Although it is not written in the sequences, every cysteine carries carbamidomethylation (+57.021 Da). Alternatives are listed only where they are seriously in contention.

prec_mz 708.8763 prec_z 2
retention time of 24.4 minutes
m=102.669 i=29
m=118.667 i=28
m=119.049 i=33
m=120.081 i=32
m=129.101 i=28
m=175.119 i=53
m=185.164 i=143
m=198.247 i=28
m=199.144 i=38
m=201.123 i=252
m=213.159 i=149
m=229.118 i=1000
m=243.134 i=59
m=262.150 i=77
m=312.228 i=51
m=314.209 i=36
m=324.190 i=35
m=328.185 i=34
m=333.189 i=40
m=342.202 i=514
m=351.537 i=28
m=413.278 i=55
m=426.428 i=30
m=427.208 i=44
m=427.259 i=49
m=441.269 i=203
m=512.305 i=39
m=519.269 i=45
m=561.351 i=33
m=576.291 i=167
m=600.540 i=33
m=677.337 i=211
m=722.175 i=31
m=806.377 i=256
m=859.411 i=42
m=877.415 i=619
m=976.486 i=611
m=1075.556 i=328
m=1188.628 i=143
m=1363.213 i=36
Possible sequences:
* VEIVVAETGWASR, 0.99
Mods: none
Error: -2.0 ppm
Matched intensity: 91%
Bonds covered: 11 of 12
Observed mass: 1415.738 Da
Residues the ladder does not order: V1-E2
Identified fragments:
| m/z | ion |
|---|---|
| 175.12 | y1 |
| 262.15 | y2 |
| 333.19 | y3 |
| 519.27 | y4 |
| 576.29 | y5 |
| 677.34 | y6 |
| 806.38 | y7 |
| 877.42 | y8 |
| 976.49 | y9 |
| 1075.56 | y10 |
| 1188.63 | y11 |
| 229.12 | b2 |
| 342.20 | b3 |
| 441.27 | b4 |
| 859.41 | y8-H2O |
| 324.19 | b3-H2O |
| 201.12 | a2 |
| 314.21 | a3 |
| 413.28 | a4 |
| 185.16 | IV-CO internal |
| 199.14 | VV internal |
| 213.16 | IV internal |
| 243.13 | EI internal |
| 312.23 | IVV internal |

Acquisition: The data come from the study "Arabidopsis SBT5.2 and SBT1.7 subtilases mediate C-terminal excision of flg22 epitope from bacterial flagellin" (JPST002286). Conditions of this sample: organism: Arabidopsis thaliana; strain: Columbia; material: native 2D gel piece of submerged culture medium; genotype: wild type; medium: B5 liquid medium with 1% sucrose; extract: in-gel Lys-C/trypsin digest. Proteolysis was carried out with trypsin. Tandem mass spectra were obtained on Q Exactive by means of HCD fragmentation.